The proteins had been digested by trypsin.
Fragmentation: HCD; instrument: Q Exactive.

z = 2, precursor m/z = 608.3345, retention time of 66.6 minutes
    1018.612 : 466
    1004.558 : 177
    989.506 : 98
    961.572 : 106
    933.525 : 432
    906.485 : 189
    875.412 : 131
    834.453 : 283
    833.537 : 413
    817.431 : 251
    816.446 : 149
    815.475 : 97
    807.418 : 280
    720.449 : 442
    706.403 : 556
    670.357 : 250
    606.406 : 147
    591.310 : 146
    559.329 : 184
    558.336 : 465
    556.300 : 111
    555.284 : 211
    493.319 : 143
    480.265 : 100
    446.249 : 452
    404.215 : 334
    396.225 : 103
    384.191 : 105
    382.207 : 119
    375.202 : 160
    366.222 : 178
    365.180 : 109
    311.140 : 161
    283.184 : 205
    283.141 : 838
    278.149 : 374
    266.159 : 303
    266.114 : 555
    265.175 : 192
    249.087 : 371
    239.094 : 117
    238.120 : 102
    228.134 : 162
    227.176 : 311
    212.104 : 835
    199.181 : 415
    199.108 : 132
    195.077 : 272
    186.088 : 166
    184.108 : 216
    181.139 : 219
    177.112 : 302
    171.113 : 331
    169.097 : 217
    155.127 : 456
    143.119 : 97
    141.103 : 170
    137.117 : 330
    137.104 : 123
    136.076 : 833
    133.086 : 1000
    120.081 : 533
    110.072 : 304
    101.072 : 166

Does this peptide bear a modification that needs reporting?
Yes. Mods: a heavy SILAC label on K10.

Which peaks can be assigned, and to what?
b3 283.141, b2 212.104, Imm-Y 136.076, y5 706.403, b3-NH3 266.114, Imm-F 120.081, y1 155.127, y3 446.249, y7 933.525, int(AV) 171.113, y1-H2O 137.117, y2-NH3 266.159, y6 834.453, b2-NH3 195.077, y6-NH3 817.431, int(PA) 169.097, a2 184.108, y2 283.184, y2-H2O 265.175, y4 559.329, y8 1004.558, int(PA-CO) 141.103, Imm-Q 101.072, int(VQ) 228.134, int(VQF) 375.202, b4 382.207, b4-NH3 365.180, int(PAVQ) 396.225, int(AV-CO) 143.119

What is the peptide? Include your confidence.
NPAVQFLYQK[+8.0142], almost certain, 99%

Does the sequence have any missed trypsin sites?
Missed sites: 0.

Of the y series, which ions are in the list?
y1, y2, y3, y4, y5, y6, y7 and y8.

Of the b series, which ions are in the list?
b2, b3 and b4.